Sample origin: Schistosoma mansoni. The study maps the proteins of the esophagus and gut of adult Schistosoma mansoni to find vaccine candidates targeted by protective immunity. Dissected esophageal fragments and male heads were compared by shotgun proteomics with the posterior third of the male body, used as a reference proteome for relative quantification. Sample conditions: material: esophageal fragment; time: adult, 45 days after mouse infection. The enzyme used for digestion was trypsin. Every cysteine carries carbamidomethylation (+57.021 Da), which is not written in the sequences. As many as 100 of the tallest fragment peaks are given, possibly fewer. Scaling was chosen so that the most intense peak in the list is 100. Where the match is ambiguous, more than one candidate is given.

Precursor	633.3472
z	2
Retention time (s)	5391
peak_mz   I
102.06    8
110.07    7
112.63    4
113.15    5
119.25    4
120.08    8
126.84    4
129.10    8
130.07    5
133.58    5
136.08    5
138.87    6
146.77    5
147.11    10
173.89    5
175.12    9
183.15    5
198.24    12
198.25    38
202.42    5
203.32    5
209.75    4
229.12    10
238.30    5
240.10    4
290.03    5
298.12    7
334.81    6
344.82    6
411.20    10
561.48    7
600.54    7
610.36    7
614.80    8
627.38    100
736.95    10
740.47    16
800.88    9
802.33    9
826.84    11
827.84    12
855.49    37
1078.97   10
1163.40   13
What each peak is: 102.06 = imm E, 175.12 = y1, 298.12 = b2, 411.20 = b3, 610.36 = y5-NH3, 627.38 = y5, 740.47 = y6, 855.49 = y7
Top candidate: (-17.03)-QWIDLPLLER, probability 99%
Mods: cyclisation to pyroglutamate on the N-terminus | Mass error: -1.4 ppm | Bond coverage: 5 of 9 | Protein match: Aldedh domain-containing protein (G4VAZ9) | Location: 79-88 | Neutral mass: 1264.680 Da | Residues whose order the peaks leave open: Q1-W2, P6-E9